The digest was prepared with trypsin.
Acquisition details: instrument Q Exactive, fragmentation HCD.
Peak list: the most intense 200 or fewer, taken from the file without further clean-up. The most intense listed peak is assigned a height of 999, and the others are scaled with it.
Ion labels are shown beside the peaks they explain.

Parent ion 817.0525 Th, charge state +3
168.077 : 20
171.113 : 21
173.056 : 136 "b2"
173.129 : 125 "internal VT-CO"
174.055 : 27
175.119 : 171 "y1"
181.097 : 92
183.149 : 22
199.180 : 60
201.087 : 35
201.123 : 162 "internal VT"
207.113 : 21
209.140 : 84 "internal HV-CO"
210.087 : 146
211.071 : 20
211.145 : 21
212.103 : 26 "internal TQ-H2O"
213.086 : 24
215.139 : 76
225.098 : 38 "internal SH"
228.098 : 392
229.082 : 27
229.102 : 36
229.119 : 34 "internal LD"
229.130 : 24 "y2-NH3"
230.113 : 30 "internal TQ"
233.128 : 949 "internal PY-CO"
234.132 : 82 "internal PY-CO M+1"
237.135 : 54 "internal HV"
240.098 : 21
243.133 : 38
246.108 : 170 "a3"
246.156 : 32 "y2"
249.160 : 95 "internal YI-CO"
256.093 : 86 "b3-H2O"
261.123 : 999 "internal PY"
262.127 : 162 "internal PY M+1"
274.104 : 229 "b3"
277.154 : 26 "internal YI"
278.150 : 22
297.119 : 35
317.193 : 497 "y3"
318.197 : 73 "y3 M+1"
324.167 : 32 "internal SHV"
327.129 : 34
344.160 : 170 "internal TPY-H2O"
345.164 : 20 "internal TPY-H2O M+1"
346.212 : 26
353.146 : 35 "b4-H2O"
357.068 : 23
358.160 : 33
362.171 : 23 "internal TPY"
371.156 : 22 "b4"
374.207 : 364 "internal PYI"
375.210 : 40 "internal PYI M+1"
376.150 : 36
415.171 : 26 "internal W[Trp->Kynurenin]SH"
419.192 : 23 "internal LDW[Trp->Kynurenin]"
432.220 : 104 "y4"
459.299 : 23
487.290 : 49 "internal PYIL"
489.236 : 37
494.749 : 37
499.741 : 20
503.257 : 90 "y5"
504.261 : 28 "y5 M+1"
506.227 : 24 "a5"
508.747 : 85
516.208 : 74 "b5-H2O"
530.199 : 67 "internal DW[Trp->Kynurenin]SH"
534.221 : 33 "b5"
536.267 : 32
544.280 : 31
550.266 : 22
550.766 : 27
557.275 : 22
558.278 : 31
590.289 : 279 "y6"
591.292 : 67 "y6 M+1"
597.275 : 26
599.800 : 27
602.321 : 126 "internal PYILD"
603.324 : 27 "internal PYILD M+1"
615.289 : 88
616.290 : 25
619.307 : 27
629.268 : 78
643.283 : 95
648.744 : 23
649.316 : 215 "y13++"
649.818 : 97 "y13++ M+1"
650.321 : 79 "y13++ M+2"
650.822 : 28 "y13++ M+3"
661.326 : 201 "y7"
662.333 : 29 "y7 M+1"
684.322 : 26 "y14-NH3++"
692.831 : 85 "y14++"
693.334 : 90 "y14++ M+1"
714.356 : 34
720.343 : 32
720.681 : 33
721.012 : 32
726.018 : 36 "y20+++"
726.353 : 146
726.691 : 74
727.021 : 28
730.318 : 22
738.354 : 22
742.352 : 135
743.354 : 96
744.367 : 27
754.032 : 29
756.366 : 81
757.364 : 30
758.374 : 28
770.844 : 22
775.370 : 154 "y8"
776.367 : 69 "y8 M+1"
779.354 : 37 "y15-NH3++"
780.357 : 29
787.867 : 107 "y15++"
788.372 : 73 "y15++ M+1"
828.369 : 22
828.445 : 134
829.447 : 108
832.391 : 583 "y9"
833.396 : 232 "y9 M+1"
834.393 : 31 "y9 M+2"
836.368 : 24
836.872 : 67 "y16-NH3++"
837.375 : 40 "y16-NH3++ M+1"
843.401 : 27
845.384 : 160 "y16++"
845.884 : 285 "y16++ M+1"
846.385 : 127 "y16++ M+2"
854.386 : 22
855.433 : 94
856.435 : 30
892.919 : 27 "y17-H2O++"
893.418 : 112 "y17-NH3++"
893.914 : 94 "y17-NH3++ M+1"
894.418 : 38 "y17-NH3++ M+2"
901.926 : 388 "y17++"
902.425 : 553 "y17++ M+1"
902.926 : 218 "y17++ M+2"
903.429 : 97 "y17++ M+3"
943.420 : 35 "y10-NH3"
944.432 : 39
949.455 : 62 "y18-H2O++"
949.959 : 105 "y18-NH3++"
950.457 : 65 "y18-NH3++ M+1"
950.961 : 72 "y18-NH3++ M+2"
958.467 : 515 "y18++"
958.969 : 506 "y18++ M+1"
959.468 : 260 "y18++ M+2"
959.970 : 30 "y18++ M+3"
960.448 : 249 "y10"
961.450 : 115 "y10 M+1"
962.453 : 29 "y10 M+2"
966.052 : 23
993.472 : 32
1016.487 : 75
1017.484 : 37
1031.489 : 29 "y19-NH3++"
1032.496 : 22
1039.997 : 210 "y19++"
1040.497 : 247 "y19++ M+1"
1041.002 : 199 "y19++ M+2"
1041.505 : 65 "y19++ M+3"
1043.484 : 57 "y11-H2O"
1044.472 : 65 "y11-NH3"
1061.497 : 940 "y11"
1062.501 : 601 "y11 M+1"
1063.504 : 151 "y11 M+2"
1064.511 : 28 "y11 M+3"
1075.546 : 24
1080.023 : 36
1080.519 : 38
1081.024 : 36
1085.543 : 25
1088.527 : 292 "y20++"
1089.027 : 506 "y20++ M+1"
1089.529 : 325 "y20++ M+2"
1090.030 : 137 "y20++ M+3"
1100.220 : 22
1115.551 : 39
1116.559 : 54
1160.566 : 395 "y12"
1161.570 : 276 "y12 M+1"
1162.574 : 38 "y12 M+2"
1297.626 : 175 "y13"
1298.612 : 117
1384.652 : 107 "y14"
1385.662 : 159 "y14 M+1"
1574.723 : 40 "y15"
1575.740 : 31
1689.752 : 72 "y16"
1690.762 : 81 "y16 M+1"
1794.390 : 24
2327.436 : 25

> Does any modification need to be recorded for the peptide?
Yes. To be listed: oxidation to kynurenine on W9.

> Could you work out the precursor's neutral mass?
2448.136 Da, i.e. (m/z − 1.00728) × 3.

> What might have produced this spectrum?
DGTPYILDW[Trp->Kynurenin]SHVTQGNASADAAR, 90%